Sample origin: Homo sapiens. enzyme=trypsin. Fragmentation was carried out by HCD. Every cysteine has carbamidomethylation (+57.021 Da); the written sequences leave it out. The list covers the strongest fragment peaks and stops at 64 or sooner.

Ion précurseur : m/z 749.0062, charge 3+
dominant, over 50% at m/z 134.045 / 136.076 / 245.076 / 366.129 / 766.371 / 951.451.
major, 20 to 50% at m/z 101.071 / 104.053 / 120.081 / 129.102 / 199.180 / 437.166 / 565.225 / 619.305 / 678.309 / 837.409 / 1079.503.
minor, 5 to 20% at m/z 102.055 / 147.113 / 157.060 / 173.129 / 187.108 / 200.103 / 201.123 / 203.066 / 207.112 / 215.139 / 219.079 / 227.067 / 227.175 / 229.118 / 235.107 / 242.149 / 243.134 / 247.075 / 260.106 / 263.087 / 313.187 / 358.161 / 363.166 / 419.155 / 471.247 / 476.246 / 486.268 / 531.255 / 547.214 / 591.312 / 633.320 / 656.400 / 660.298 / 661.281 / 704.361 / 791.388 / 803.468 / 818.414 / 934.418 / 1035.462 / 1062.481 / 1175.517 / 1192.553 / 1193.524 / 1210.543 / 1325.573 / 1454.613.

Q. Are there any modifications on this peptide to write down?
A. Negative.

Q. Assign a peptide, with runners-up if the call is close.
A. SDYAQLLEDMQNAFRSLED 0.99

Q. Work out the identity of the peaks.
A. 101.071 = Q immonium, 102.055 = E immonium, 104.053 = M immonium, 120.081 = F immonium, 134.045 = y1, 136.076 = Y immonium, 173.129 = int(SL-CO), 199.180 = int(LL-CO), 200.103 = int(AQ), 201.123 = int(SL), 203.066 = b2, 207.112 = int(YA-CO), 215.139 = int(LE-CO), 219.079 = int(DM-CO), 227.175 = int(LL), 235.107 = int(YA), 242.149 = int(QL), 243.134 = int(LE), 245.076 = y2-H2O, 247.075 = int(DM), 260.106 = int(MQ), 263.087 = y2, 313.187 = int(AQL), 358.161 = y3-H2O, 363.166 = int(YAQ), 366.129 = b3, 419.155 = b4-H2O, 437.166 = b4, 471.247 = int(LLED), 476.246 = int(YAQL), 486.268 = int(RSLE), 531.255 = y9-H2O²⁺, 547.214 = b5-H2O, 565.225 = b5, 619.305 = y5, 660.298 = b6-H2O, 661.281 = b6-NH3, 678.309 = b6, 766.371 = y6, 791.388 = b7, 837.409 = y7, 934.418 = y8-NH3, 951.451 = y8, 1035.462 = b9, 1062.481 = y9-NH3, 1079.503 = y9, 1193.524 = y10-NH3, 1210.543 = y10, 1325.573 = y11, 1454.613 = y12

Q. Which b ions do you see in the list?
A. b2, b3, b4, b5, b6, b7 and b9.

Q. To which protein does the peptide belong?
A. V-type proton ATPase catalytic subunit A (ATP6V1A, P38606), residues 599 to 617.

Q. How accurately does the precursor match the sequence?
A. Computed m/z 749.0074, giving -1.6 ppm error.